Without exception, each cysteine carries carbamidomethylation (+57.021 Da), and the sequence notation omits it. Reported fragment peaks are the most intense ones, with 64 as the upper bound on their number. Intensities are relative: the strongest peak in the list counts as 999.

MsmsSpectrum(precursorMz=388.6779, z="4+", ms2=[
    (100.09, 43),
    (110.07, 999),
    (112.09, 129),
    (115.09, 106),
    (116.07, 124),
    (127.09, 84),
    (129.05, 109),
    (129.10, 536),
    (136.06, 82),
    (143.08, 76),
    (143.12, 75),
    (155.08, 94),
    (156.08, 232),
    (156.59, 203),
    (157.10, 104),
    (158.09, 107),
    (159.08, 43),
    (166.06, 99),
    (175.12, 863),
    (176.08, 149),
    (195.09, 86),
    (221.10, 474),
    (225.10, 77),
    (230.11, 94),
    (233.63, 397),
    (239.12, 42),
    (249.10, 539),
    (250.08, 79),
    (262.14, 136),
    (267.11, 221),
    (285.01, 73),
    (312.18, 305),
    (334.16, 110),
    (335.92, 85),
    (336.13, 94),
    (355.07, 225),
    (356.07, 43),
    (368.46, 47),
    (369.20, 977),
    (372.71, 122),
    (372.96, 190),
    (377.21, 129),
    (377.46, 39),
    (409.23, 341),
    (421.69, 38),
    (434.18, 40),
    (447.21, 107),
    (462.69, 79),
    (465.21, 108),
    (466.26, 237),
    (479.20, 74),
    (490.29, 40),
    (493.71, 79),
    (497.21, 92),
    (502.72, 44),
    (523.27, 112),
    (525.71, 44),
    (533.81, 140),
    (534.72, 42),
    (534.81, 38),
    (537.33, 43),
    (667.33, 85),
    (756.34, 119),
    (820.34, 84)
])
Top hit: EHSMRPM[Oxidation]GSGPGHR
Assignment confidence: 60%
Close rivals: EHSM[Oxidation]RPMGSGPGHR, probability 35%
The fragments leave the site open.
Protein: ATP-dependent RNA helicase cyt-19, mitochondrial (cyt-19, Q1K8F7) | Protein's organism: Neurospora crassa | Observed mass: 1550.682 Da
Peak assignments for the first candidate: 110.07 (immonium H), 112.09 (immonium R-NH3), 127.09 (GP-CO internal), 155.08 (GP internal), 156.59 (y2++), 158.09 (y1-NH3), 175.12 (y1), 195.09 (GH internal), 225.10 (HS internal), 233.63 (y4++), 239.12 (a2), 249.10 (b2-H2O), 262.14 (y5++), 267.11 (b2), 312.18 (y2), 334.16 (y7++), 336.13 (b3-H2O), 369.20 (y3), 434.18 (b7-H2O++), 447.21 (y9-H2O++), 462.69 (b8-H2O++), 466.26 (y4), 523.27 (y5), 534.72 (b10-H2O++), 667.33 (y7)

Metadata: The sample was sourced from Neurospora crassa. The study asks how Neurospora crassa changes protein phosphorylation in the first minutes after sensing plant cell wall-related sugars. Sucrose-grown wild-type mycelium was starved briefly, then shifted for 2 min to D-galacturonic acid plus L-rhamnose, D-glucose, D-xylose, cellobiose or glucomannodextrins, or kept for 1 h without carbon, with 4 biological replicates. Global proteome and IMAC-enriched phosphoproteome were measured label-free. The sample: strain: FGSC 2489; genotype: wild type; medium: Vogel's salts, pre-grown on 2% sucrose; treatment: cellobiose; dose: 0.5%; time: 2 minute. Protein cleavage by trypsin. MS/MS acquired on Q Exactive.